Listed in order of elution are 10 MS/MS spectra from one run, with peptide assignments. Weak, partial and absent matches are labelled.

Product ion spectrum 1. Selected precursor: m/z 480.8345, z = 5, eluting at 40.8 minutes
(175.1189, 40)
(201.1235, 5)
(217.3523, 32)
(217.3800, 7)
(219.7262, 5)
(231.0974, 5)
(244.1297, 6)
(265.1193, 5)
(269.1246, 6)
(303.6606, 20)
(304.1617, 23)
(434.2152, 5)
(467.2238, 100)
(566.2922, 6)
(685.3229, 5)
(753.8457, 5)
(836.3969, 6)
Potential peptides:
#1 GVVEDKDTKNHFATEYVYER (90%)
Molecular formula: C106H158N28O36 | Mass error: -1.3 ppm | Observed mass: 2399.136 Da
Peak labels: {"467.2238": "y3", "175.1189": "y1", "304.1617": "y2", "836.3969": "b15(2+)", "566.2922": "y4", "244.1297": "internal DK", "231.0974": "internal TE"}

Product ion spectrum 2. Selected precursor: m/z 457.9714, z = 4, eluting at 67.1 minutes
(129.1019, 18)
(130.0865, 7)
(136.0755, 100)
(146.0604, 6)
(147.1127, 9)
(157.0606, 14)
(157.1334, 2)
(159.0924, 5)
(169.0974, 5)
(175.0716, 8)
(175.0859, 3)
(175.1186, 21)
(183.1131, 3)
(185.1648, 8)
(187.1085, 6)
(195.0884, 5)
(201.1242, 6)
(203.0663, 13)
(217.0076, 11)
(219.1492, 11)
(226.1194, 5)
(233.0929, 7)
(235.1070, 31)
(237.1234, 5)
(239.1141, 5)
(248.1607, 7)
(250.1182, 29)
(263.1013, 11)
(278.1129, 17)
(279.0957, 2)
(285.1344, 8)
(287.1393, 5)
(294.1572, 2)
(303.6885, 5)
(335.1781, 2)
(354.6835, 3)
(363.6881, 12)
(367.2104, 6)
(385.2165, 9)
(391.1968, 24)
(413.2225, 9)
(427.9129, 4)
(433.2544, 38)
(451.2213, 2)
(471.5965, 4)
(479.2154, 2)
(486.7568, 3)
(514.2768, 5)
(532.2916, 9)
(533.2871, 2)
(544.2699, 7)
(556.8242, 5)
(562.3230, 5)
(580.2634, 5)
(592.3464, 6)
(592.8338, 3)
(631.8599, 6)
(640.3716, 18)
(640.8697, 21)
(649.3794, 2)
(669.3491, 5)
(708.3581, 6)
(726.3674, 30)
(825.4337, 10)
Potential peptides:
#1 NYLSTYDFVGHFHTK (99%)
Molecular formula: C86H117N21O24 | Mass error: -0.8 ppm | Observed mass: 1827.856 Da
Peak labels: {"136.0755": "immonium Y", "235.1070": "internal DF-CO", "726.3674": "y6", "250.1182": "a2", "391.1968": "b3", "129.1019": "y1-H2O", "278.1129": "b2", "363.6881": "y6(2+)", "263.1013": "internal DF", "825.4337": "y7", "413.2225": "y7(2+)", "147.1127": "y1", "532.2916": "y4", "385.2165": "y3", "285.1344": "internal HF", "130.0865": "y1-NH3", "248.1607": "y2", "544.2699": "y9(2+)", "367.2104": "y3-H2O", "708.3581": "y6-H2O", "201.1242": "internal LS", "195.0884": "internal GH", "669.3491": "y5", "514.2768": "y4-H2O", "239.1141": "internal HT", "486.7568": "y8(2+)", "183.1131": "internal LS-H2O", "354.6835": "y6-H2O(2+)", "294.1572": "internal VGH", "335.1781": "y5(2+)", "279.0957": "internal YD", "479.2154": "internal GHFH", "451.2213": "y11(3+)"}

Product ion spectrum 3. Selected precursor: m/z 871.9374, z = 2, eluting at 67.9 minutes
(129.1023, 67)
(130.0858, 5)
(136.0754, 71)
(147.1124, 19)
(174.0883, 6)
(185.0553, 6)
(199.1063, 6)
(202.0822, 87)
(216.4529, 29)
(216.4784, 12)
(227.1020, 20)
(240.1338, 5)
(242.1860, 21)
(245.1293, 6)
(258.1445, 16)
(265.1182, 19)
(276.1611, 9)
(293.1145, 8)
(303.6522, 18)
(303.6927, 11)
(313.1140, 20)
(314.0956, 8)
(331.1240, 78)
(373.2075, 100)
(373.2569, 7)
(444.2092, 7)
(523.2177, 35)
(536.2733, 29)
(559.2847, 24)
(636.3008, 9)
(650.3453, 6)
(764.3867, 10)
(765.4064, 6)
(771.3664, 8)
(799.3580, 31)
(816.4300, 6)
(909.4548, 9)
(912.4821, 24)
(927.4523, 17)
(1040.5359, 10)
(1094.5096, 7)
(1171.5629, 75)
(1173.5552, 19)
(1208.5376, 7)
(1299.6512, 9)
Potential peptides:
#1 NSELKPFYDIYPEK (99%)
Molecular formula: C82H119N17O25 | Mass error: +2.3 ppm | Observed mass: 1741.860 Da
Peak labels: {"373.2075": "y3", "202.0822": "b2", "331.1240": "b3", "1171.5629": "y9", "136.0754": "immonium Y", "129.1023": "y1-H2O", "523.2177": "internal PFYD", "536.2733": "y4", "242.1860": "internal LK", "227.1020": "internal PE", "313.1140": "b3-H2O", "147.1124": "y1", "927.4523": "y7", "258.1445": "y2-H2O", "764.3867": "y6", "636.3008": "internal PFYDI", "1299.6512": "y10", "314.0956": "b3-NH3", "1094.5096": "b9", "444.2092": "b4", "199.1063": "internal PE-CO", "174.0883": "a2", "816.4300": "b7", "245.1293": "internal PF", "650.3453": "y10(2+)", "185.0553": "b2-NH3", "130.0858": "y1-NH3"}

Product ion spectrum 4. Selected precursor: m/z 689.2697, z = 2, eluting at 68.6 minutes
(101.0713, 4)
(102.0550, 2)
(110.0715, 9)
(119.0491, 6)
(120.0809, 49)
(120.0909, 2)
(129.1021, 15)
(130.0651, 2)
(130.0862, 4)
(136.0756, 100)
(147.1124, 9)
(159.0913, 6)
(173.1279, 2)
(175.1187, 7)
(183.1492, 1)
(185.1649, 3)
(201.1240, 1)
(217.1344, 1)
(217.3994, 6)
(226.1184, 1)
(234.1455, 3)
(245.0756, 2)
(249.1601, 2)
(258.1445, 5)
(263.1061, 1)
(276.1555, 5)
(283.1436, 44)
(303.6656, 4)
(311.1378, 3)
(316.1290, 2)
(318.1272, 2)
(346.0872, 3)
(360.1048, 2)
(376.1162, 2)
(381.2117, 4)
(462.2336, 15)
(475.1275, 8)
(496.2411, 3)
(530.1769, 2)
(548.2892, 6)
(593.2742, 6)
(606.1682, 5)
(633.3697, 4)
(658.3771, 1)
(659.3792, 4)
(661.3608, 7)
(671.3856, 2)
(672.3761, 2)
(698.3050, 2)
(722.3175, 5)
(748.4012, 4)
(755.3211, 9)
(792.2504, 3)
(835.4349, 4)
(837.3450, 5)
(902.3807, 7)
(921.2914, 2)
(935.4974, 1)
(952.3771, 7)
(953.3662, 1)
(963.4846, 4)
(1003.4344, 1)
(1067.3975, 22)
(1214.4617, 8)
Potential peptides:
#1 YFDDDEMWEK (99%)
Molecular formula: C62H80N12O22S | Mass error: +1.3 ppm | Observed mass: 1376.525 Da
Peak labels: {"136.0756": "immonium Y", "120.0809": "immonium F", "283.1436": "a2", "1067.3975": "y8", "129.1021": "y1-H2O", "462.2336": "y3", "147.1124": "y1", "475.1275": "internal DDDE", "1214.4617": "y9", "952.3771": "y7", "593.2742": "y4", "159.0913": "immonium W", "258.1445": "y2-H2O", "722.3175": "y5", "837.3450": "y6", "276.1555": "y2", "130.0862": "y1-NH3", "311.1378": "b2", "346.0872": "internal DDD", "318.1272": "internal MW", "316.1290": "internal WE", "360.1048": "internal DDE", "376.1162": "internal DEM", "102.0550": "immonium E", "245.0756": "internal DE"}

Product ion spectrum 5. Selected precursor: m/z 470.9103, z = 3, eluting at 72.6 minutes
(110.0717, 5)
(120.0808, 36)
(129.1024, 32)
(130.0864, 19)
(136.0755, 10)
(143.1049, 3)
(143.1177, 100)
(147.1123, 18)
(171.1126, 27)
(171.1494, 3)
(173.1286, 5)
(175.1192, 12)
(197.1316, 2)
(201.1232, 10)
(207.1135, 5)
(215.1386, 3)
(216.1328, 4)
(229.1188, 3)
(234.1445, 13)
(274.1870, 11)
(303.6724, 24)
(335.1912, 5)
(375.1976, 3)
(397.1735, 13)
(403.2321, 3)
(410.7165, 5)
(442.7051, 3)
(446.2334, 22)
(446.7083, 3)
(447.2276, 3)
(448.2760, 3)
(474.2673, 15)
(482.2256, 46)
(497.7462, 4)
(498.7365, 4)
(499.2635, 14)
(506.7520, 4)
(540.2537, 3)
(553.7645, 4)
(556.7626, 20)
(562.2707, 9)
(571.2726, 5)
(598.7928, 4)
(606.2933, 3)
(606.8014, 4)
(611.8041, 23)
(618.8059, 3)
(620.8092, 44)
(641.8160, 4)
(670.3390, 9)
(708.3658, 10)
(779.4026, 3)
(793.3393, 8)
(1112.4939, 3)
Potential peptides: unknown
Observed mass: 1409.709 Da

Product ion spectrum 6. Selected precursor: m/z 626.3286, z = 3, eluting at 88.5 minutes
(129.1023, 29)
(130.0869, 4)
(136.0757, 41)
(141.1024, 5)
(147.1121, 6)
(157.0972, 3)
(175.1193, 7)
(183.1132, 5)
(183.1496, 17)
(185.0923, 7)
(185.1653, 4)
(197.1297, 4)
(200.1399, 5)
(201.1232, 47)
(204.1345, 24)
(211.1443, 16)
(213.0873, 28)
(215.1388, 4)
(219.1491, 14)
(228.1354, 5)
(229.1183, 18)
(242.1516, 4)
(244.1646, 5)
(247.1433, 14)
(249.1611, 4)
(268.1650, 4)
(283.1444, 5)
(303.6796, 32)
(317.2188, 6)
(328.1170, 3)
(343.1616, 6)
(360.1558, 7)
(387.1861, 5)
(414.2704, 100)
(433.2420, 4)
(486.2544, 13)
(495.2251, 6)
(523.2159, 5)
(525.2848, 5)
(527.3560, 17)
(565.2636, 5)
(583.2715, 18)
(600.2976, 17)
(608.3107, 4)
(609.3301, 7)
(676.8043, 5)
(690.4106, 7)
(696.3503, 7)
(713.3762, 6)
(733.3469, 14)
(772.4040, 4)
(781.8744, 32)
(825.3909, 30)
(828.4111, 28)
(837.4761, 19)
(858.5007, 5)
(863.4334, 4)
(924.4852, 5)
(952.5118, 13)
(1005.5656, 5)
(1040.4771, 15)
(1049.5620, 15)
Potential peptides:
#1 KEEVNLDPDFYIPLGK (99%)
Molecular formula: C87H133N19O27 | Mass error: +1.1 ppm | Observed mass: 1875.964 Da
Peak labels: {"414.2704": "y4", "201.1232": "internal EV-CO", "136.0757": "immonium Y", "129.1023": "y1-H2O", "213.0873": "internal DP", "828.4111": "b7", "204.1345": "y2", "837.4761": "y7", "229.1183": "internal EV", "583.2715": "b5-NH3", "183.1496": "internal IP-CO", "600.2976": "b5", "527.3560": "y5", "211.1443": "internal IP", "1049.5620": "y9", "1040.4771": "b9", "952.5118": "y8", "486.2544": "b4", "185.0923": "b3-H2O(2+)", "696.3503": "y12(2+)", "360.1558": "internal PDF", "690.4106": "y6", "147.1121": "y1", "713.3762": "b6", "317.2188": "y3", "343.1616": "internal EVN", "525.2848": "y9(2+)", "523.2159": "internal PDFY", "228.1354": "internal NL", "200.1399": "internal NL-CO", "387.1861": "b3", "130.0869": "y1-NH3", "268.1650": "internal PLG"}

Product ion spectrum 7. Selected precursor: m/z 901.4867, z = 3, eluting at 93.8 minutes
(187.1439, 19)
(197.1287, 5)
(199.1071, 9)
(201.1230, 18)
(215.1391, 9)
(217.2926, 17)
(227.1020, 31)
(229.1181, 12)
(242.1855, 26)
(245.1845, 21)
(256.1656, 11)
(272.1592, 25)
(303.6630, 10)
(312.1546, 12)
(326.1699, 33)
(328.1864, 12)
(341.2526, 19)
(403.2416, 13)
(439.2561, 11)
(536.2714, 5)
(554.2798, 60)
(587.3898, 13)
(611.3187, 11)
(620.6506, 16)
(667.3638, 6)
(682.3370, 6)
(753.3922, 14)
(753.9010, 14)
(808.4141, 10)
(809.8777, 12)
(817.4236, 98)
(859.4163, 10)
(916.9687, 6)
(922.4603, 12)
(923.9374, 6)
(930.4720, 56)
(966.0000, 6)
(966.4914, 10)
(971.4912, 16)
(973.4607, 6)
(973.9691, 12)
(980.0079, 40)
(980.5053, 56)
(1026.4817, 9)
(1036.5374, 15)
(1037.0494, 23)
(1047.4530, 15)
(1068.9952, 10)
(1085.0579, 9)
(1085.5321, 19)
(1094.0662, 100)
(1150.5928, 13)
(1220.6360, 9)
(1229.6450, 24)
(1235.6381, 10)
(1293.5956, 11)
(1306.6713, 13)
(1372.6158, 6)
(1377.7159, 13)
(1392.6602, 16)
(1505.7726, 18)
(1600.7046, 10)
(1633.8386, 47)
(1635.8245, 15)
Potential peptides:
#1 LKVFVGSEHTHAAQQPEVLDITGLI (99%)
Molecular formula: C122H196N32O37 | Mass error: -2.1 ppm | Observed mass: 2701.438 Da
Peak labels: {"1094.0662": "b20(2+)", "817.4236": "b15(2+)", "554.2798": "internal PEVLD", "980.5053": "b9-NH3", "930.4720": "b17(2+)", "1633.8386": "b15", "980.0079": "b18(2+)", "326.1699": "internal PEV", "227.1020": "internal PE", "242.1855": "b2", "272.1592": "internal ITG", "1229.6450": "b23(2+)", "245.1845": "y2", "341.2526": "b3", "187.1439": "internal IT-CO", "1085.5321": "b20-NH3(2+)", "1505.7726": "b14", "201.1230": "internal EV-CO", "971.4912": "b18-NH3(2+)", "1036.5374": "b19(2+)", "753.3922": "b14(2+)", "1150.5928": "b21(2+)", "1306.6713": "b12", "587.3898": "b5", "1377.7159": "b13", "328.1864": "internal VLD", "229.1181": "internal EV", "439.2561": "internal PEVL", "1235.6381": "b11", "808.4141": "b15-H2O(2+)", "1085.0579": "b20-H2O(2+)", "1220.6360": "b23-H2O(2+)", "215.1391": "internal IT", "199.1071": "internal PE-CO", "667.3638": "internal PEVLDI", "197.1287": "internal IT-H2O"}

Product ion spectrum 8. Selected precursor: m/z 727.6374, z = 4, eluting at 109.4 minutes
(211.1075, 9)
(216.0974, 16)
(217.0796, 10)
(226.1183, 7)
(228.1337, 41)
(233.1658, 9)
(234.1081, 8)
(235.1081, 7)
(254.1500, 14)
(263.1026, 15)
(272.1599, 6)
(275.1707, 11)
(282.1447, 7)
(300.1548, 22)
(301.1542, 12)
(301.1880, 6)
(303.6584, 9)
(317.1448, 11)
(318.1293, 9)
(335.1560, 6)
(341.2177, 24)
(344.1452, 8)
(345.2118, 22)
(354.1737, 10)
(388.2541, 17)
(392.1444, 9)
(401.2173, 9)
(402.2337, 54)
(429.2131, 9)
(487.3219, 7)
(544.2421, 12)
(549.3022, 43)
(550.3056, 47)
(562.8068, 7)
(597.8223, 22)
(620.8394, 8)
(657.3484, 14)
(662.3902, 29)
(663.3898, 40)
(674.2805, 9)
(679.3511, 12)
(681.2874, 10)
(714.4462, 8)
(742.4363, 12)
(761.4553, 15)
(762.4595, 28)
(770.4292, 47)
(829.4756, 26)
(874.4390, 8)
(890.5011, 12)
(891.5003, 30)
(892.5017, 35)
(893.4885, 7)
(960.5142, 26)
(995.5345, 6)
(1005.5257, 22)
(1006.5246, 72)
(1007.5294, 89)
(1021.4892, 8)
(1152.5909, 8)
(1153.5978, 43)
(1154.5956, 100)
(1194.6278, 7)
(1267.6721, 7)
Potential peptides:
#1 RHISYLPQQAYVFSGSIMDNLVLGAK (90%)
Molecular formula: C132H207N35O37S | Mass error: +3.2 ppm | Observed mass: 2906.520 Da
Peak labels: {"770.4292": "b6", "829.4756": "y8", "960.5142": "y9", "597.8223": "b10(2+)", "388.2541": "y4", "657.3484": "b5", "679.3511": "b11(2+)", "742.4363": "a6", "275.1707": "y3", "874.4390": "b15(2+)", "714.4462": "y7", "1194.6278": "b10", "487.3219": "y5", "995.5345": "b8"}

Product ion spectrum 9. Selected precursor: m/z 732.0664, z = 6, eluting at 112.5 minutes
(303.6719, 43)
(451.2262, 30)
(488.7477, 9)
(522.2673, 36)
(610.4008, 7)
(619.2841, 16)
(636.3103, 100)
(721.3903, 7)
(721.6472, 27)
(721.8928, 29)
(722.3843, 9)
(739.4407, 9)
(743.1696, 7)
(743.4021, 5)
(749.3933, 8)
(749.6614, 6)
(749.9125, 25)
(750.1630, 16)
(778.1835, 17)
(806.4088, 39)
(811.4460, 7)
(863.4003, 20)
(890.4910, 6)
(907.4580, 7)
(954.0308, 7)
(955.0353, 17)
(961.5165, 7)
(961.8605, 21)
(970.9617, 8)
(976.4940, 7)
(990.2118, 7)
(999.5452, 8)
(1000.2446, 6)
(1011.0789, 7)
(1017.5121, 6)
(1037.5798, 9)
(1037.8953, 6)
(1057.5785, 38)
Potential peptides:
#1 VRQIIEFGNPKPLLATEIPEREHVDLIMLGATGLNAFER (90%)
Molecular formula: C197H320N54O57S | Mass error: +0.6 ppm | Observed mass: 4386.355 Da
Peak labels: {"636.3103": "y5", "806.4088": "y7", "1057.5785": "b9", "522.2673": "y4", "451.2262": "y3", "619.2841": "y5-NH3", "739.4407": "b6", "749.3933": "y6", "907.4580": "y8", "961.5165": "b25(3+)", "610.4008": "b5", "954.0308": "b17(2+)", "1017.5121": "y10-H2O"}

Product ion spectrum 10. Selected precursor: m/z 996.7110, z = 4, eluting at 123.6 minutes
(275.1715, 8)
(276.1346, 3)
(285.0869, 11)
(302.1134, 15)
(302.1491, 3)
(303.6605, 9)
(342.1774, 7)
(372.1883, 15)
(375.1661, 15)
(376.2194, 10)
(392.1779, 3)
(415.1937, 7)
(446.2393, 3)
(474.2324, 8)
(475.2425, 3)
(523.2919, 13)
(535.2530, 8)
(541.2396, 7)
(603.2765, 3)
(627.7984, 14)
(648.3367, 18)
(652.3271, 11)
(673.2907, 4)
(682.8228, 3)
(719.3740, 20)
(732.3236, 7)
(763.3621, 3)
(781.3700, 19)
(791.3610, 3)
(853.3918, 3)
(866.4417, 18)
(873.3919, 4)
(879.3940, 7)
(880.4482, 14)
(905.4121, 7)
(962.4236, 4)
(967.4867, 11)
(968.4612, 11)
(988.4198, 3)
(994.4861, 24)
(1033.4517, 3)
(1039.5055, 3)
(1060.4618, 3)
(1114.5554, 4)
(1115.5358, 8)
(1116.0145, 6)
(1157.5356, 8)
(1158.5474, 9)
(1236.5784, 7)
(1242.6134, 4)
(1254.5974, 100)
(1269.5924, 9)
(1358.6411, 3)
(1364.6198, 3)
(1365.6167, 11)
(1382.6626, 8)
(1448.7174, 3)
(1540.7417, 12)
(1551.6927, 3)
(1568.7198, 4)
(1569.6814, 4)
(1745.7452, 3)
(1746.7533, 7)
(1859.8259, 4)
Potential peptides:
#1 AGKDYLAFTFQDDSGEISGNLWDAQPYNVEEFTAGK (99%)
Molecular formula: C179H255N43O61 | Mass error: -0.6 ppm | Observed mass: 3982.815 Da
Peak labels: {"1254.5974": "y11", "994.4861": "y9", "719.3740": "b7", "781.3700": "y7", "648.3367": "b6", "866.4417": "b8", "372.1883": "b4", "375.1661": "internal PYN", "302.1134": "internal WD", "880.4482": "y8", "627.7984": "y11(2+)", "523.2919": "y5", "967.4867": "b9", "652.3271": "y6", "1365.6167": "b25(2+)", "376.2194": "y4", "1158.5474": "y10 iso1", "474.2324": "internal PYNV", "1157.5356": "y10", "1382.6626": "y12", "275.1715": "y3", "535.2530": "b5", "1115.5358": "b21(2+)", "732.3236": "internal PYNVEE", "1236.5784": "y11-H2O", "1568.7198": "y14", "1114.5554": "b10", "1242.6134": "b11", "873.3919": "b16(2+)", "1745.7452": "b16", "682.8228": "y12-H2O(2+)", "276.1346": "internal FQ", "603.2765": "internal PYNVE", "763.3621": "y7-H2O", "1551.6927": "y14-NH3", "475.2425": "b9-H2O(2+)"}

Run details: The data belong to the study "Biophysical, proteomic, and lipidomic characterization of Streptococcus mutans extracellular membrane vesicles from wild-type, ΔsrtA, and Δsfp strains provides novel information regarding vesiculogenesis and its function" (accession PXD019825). In terms of species, the sample is from Streptococcus mutans serotype C. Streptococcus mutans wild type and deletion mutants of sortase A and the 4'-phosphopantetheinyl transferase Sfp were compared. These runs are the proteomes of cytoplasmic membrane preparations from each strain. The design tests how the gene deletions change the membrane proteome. Recorded for this sample: material: cytoplasmic membrane; medium: Terleckyj defined medium; genotype: wild type. The sample was digested using trypsin. Measurements were performed with Q Exactive HF as the instrument.